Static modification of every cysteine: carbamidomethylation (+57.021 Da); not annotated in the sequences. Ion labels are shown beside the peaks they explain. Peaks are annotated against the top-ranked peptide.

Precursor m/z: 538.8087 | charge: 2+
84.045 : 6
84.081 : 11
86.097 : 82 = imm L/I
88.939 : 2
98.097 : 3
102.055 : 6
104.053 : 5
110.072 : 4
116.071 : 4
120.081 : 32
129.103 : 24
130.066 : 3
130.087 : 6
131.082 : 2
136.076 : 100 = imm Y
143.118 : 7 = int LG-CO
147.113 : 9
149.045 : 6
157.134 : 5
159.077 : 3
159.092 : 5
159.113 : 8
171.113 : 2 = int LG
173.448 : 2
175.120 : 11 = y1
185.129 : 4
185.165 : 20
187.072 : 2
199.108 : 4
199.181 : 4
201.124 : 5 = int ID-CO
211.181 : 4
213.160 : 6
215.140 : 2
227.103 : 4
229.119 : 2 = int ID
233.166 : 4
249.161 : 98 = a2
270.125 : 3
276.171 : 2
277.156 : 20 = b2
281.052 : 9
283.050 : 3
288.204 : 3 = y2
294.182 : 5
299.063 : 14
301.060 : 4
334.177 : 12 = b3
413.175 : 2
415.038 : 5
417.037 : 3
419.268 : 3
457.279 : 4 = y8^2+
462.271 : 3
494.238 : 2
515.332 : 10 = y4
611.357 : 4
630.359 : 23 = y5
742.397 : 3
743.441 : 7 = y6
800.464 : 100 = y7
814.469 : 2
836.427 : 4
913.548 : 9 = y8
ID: YLGIDNLLR (confidence 99%)
Modified residues: none
Chemical formula: C49H81N13O14
Theoretical neutral mass: 1075.6026 Da
Error: +0.2 ppm
Bond coverage: 7 of 8
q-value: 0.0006
Precursor neutral mass: 1075.603 Da

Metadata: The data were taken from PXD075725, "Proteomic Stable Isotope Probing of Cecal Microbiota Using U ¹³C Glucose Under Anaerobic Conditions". Sample conditions: organism: mouse cecal microbiota; treatment: 100% U-13C glucose labelling; medium: deoxygenated M9 medium with 0.3 g/L sodium thioglycolate; setting: anaerobic incubation. The peptides result from digestion with trypsin. The mass spectrometer used was Orbitrap Fusion Lumos, with HCD as the fragmentation method.